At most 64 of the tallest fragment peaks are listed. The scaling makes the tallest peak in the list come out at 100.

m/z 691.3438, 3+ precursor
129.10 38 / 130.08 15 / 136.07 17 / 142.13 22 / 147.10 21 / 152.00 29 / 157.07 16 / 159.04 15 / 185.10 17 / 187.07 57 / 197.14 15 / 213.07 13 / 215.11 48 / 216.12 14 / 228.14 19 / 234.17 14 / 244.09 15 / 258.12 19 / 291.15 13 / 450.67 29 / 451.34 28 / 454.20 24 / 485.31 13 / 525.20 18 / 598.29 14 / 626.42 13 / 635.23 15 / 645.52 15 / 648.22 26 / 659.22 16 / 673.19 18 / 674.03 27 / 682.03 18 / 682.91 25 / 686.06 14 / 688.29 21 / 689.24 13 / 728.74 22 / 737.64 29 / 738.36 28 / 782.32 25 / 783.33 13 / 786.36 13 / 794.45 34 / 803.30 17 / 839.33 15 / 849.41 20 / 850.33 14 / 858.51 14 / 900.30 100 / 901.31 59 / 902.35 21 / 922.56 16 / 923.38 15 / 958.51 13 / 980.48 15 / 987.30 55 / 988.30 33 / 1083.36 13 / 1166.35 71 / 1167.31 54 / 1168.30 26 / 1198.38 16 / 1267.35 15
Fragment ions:
- y1 +K, 147.10
- y7, 786.36
- y8^2 +D, 451.34
- y11^2 +EEE(cam), 673.19
- y13^2 +IE, 794.45
- y14^2 +Q, 858.51
- b2 +LN, 228.14
- b4 +EQ, 485.31
- b5 +I, 598.29
- y1-H2O, 129.10
- y2-NH3, 258.12
- b7-NH3, 839.33
Top candidate: LNEQIEEEE(cam)DAKQALQK [speculative]; or LNEQIEEE(cam)EDAKQALQK [speculative]; or LNEQIEE(cam)EEDAKQALQK [speculative]; or LNEQIEEEED(cam)AKQALQK [speculative]
Positional isomers that this scan does not fully resolve.
Measured neutral mass: 2071.010 Da

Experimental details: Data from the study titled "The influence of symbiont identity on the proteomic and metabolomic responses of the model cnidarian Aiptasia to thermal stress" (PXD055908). Material from Exaiptasia diaphana was analysed. Proteins were cut into peptides with trypsin. Which instrument and fragmentation? Orbitrap Fusion Lumos and HCD. The fragment scans are low resolution (about ±0.5 m/z).